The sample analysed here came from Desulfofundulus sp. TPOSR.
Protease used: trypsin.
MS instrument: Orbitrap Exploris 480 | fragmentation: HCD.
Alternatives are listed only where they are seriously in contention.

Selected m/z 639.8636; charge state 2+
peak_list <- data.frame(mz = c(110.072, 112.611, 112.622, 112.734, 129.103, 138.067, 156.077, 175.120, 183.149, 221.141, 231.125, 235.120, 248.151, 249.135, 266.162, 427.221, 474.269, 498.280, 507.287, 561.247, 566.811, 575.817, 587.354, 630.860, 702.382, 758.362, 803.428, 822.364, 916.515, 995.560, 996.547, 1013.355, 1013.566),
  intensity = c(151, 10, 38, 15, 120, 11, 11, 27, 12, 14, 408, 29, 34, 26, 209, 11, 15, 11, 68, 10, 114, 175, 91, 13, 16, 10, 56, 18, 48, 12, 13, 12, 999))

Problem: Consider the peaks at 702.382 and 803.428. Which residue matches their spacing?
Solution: Taking the difference yields 101.046, in agreement with threonine (T), residue mass 101.048.

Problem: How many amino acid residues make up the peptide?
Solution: Its length is 11 residues.

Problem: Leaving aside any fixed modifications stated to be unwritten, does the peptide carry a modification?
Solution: No reportable modification.

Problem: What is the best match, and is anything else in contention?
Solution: KHPLTDIGIER
Chance of being right: 99%

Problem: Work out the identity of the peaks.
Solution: 175.120: y1, 474.269: y4, 587.354: y5, 702.382: y6, 803.428: y7, 916.515: y8, 1013.566: y9, 507.287: y9 2+, 575.817: y10 2+, 266.162: b2, 995.560: y9-H2O, 996.547: y9-NH3, 498.280: y9-H2O 2+, 566.811: y10-H2O 2+, 248.151: b2-H2O, 249.135: b2-NH3, 630.860: p-H2O 2+, 235.120: internal-HP, 427.221: internal-PLTD, 110.072: H immonium

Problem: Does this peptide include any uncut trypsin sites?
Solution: 1 (after K1).